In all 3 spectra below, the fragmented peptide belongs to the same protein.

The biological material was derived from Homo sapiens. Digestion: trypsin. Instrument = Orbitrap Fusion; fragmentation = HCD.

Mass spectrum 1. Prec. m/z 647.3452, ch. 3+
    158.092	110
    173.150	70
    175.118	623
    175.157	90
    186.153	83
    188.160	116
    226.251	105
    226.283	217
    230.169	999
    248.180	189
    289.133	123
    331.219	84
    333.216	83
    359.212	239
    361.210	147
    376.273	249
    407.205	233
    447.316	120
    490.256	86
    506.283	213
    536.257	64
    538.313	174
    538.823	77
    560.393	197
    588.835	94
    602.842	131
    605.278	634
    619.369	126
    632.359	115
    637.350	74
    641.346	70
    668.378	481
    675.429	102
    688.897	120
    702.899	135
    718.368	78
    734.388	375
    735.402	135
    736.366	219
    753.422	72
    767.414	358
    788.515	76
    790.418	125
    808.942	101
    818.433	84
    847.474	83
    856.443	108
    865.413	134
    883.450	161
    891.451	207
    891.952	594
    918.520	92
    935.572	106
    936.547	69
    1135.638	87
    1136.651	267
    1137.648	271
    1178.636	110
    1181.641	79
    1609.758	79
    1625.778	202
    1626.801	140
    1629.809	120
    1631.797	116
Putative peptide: [+229.1629]-MEDIK[+229.1629]ESIETMR, 99%
Identified fragments:
mz,ion
175.118,y1
407.205,y3
536.257,y4
736.366,y6
865.413,y7
668.378,y9++
790.418,y11++
361.210,b1
490.256,b2
605.278,b3
718.368,b4
538.313,b5++
602.842,b6++
702.899,b8++
767.414,b9++
883.450,b11++
158.092,y1-NH3
289.133,y2-NH3
637.350,b7-H2O++
808.942,b10-H2O++
333.216,a1
641.346,prec-H2O+++
230.169,intact tag

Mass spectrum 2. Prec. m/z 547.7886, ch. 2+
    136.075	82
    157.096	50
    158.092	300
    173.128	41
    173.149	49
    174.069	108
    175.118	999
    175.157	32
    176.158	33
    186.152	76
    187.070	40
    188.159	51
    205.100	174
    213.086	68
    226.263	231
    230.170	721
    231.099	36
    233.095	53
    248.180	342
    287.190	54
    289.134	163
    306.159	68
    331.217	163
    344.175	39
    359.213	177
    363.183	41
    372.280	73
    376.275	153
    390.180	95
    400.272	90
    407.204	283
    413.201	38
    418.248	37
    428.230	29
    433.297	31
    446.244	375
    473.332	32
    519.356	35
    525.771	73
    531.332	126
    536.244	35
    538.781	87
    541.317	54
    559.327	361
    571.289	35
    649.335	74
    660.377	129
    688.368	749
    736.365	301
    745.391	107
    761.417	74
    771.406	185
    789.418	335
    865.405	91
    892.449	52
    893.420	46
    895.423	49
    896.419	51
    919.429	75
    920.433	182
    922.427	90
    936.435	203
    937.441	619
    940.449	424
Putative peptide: [+229.1629]-ESIETMR, 99%
Identified fragments:
mz,ion
175.118,y1
306.159,y2
407.204,y3
536.244,y4
649.335,y5
736.365,y6
359.213,b1
446.244,b2
559.327,b3
688.368,b4
789.418,b5
158.092,y1-NH3
289.134,y2-NH3
390.180,y3-NH3
428.230,b2-H2O
541.317,b3-H2O
771.406,b5-H2O
331.217,a1
418.248,a2
531.332,a3
660.377,a4
761.417,a5
538.781,prec-H2O++
205.100,int(TM-CO)
213.086,int(ET-H2O)
231.099,int(ET)
233.095,int(TM)
230.170,intact tag

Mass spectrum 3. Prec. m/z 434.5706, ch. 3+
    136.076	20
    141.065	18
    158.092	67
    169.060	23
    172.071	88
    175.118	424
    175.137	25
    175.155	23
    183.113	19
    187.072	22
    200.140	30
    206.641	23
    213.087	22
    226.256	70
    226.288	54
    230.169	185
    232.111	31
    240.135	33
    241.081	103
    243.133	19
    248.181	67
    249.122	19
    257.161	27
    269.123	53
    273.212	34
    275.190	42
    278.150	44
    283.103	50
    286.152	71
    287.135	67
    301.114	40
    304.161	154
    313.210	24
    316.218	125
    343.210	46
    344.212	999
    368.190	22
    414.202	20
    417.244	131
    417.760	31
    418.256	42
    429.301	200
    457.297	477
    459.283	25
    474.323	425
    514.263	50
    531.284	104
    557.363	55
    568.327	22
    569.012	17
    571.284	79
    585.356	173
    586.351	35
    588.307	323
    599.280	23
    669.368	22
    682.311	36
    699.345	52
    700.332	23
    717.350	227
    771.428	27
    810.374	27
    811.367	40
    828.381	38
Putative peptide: [+229.1629]-NLQEGNLER, 99%
Identified fragments:
mz,ion
175.118,y1
304.161,y2
417.244,y3
531.284,y4
588.307,y5
717.350,y6
344.212,b1
457.297,b2
585.356,b3
158.092,y1-NH3
286.152,y2-H2O
287.135,y2-NH3
514.263,y4-NH3
571.284,y5-NH3
699.345,y6-H2O
828.381,y7-NH3
414.202,y7-H2O++
568.327,b3-NH3
316.218,a1
429.301,a2
557.363,a3
169.060,int(EG-H2O)
172.071,int(GN)
187.072,int(EG)
243.133,int(LE)
283.103,int(EGN-H2O)
301.114,int(EGN)
230.169,intact tag

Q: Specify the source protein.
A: Transmembrane emp24 domain-containing protein 1 (TMED1, Q13445).

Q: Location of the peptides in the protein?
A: MEDIKESIETMR (151-162), ESIETMR (156-162), NLQEGNLER (184-192).

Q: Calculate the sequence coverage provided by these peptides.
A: The sequence coverage is 21 of 227 residues, equal to 9%.